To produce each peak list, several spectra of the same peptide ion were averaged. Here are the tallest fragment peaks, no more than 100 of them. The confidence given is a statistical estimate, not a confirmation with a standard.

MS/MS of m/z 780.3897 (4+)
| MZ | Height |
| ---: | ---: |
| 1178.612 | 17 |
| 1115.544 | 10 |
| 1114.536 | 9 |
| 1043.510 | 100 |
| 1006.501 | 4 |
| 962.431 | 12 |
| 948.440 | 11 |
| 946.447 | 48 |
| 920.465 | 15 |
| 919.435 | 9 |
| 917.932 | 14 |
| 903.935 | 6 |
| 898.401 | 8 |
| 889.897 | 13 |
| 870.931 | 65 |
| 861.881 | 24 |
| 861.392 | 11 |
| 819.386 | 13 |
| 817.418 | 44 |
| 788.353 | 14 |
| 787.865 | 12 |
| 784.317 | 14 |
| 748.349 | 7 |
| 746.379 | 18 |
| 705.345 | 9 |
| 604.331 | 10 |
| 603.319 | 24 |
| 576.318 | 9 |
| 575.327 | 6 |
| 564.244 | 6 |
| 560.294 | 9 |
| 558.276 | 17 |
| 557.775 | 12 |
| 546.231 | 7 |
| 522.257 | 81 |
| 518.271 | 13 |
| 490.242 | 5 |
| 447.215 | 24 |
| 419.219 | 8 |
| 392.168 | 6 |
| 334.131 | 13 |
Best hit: FADLINNAAESHYQFLGIAPEADIEEIK, strong, 90%
Calculated mass: 3117.5295 Da
Intensity explained: 56%
Bond coverage: 12 of 27
Peak labels: {"334.13": "b3", "419.22": "a4", "447.22": "b4", "518.27": "y4", "522.26": "y9^2+", "557.78": "y10^2+", "560.29": "b5", "746.38": "y6", "787.87": "b14^2+", "817.42": "y7", "861.39": "b15^2+", "917.93": "b16^2+", "946.45": "y8", "1043.51": "y9", "1114.54": "y10", "1115.54": "y10 iso1"}

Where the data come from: Sample species: Zea mays. Fragmentation: CID.